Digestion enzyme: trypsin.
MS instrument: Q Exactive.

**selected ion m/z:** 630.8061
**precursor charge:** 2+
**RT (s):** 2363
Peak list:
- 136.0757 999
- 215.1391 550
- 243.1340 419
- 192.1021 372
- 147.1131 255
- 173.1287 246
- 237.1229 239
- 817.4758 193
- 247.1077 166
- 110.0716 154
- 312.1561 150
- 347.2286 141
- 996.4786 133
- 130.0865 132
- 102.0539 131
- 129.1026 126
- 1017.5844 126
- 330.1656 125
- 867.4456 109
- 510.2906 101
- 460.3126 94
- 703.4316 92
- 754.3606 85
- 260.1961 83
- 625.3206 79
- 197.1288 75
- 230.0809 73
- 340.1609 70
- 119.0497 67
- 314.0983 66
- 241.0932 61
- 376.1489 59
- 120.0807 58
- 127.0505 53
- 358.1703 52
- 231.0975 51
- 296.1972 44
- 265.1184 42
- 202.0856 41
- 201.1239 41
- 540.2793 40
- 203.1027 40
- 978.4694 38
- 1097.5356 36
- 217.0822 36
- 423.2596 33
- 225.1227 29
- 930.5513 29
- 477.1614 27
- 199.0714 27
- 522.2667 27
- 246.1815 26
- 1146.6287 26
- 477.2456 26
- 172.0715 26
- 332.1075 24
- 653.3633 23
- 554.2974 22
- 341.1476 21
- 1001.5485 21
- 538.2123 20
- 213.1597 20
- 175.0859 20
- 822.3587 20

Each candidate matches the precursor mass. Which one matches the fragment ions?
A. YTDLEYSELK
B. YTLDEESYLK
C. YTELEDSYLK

Best fit: C
Matched b and y ions: 5 for A, 7 for B and 10 for C.

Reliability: almost certain
Fragment matches:
- 102.05: Imm-E
- 129.10: y1-H2O
- 130.09: y1-NH3
- 136.08: Imm-Y
- 147.11: y1
- 237.12: a2
- 247.11: b2-H2O
- 260.20: y2
- 265.12: b2
- 314.10: int EDS-H2O
- 332.11: int EDS
- 376.15: b3-H2O
- 423.26: y3
- 510.29: y4
- 625.32: y5
- 754.36: y6
- 867.45: y7
- 978.47: y8-H2O
- 996.48: y8
- 1097.54: y9